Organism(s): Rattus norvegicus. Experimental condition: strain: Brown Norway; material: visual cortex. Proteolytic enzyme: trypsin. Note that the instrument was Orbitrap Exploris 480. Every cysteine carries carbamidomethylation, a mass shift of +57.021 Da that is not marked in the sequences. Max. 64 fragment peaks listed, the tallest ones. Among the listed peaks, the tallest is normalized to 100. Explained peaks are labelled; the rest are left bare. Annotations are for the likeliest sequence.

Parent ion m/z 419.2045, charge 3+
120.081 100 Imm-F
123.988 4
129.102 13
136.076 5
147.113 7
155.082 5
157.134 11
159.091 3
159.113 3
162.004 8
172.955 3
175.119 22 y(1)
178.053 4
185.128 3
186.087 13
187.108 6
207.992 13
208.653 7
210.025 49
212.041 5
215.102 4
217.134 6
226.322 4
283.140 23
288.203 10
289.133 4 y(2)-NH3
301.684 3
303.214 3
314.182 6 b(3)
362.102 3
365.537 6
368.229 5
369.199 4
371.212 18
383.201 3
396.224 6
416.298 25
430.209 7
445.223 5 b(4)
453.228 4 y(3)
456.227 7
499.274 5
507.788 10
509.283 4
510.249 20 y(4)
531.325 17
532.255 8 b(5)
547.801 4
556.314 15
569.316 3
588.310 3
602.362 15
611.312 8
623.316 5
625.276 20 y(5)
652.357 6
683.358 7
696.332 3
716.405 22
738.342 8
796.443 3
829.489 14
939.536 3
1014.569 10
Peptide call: KGQMSVDGFMR - high
PTMs: none
Formula: C52H86N16O16S2
Share of listed intensity explained: 29%
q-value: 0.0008
Protein's organism: Rattus norvegicus
Residues the ladder does not order: K1-Q3, F9-M10